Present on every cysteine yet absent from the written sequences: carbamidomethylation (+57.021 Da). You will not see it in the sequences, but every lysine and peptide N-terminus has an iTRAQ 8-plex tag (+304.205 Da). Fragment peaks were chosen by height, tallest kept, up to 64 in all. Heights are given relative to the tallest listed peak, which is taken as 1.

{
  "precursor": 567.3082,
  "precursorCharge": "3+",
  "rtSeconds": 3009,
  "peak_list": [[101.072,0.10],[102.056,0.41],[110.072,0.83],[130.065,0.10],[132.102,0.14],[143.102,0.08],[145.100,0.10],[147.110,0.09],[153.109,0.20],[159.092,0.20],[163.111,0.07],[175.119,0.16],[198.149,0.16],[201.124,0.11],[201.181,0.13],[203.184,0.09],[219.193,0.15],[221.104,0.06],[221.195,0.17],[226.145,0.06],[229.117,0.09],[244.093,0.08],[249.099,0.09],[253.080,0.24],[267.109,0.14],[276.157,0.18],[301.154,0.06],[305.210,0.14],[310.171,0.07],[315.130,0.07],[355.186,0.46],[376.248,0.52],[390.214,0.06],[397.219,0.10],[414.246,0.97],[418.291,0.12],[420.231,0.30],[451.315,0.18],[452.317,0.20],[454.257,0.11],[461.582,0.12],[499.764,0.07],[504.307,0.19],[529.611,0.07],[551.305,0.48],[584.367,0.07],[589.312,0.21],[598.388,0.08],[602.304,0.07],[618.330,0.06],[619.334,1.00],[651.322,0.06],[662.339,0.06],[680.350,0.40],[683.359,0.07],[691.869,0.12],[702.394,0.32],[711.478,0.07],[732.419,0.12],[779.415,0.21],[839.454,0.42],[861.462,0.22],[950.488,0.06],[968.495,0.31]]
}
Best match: AQDIEHIRDWL
Probability correct: 0.99
Precursor error: +1.8 ppm
Matched intensity: 51%
Bonds covered: 9 of 10
Measured neutral mass: 1698.903 Da
Peak labels: 619.334 (b3), 110.072 (imm(H)), 376.248 (b1), 839.454 (y6), 102.056 (imm(E)), 702.394 (y5), 968.495 (y7), 420.231 (y6^2+), 861.462 (b5), 589.312 (y4), 159.092 (imm(W)), 504.307 (b2), 132.102 (y1), 305.210 (intact tag), 267.109 (internal EH), 691.869 (b9^2+), 732.419 (b4), 201.124 (internal DI-28), 101.072 (imm(Q)), 229.117 (internal DI), 249.099 (internal EH-18), 244.093 (internal QD), 683.359 (b9-17^2+), 602.304 (b3-17), 499.764 (b6^2+), 950.488 (y7-18)

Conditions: The biological source of the sample is Penaeus vannamei. The sample: material: hepatopancreas; treatment: white spot syndrome virus infection; time: 12 h post infection. Protease for the digest: trypsin. Spectra were acquired on Q Exactive HF.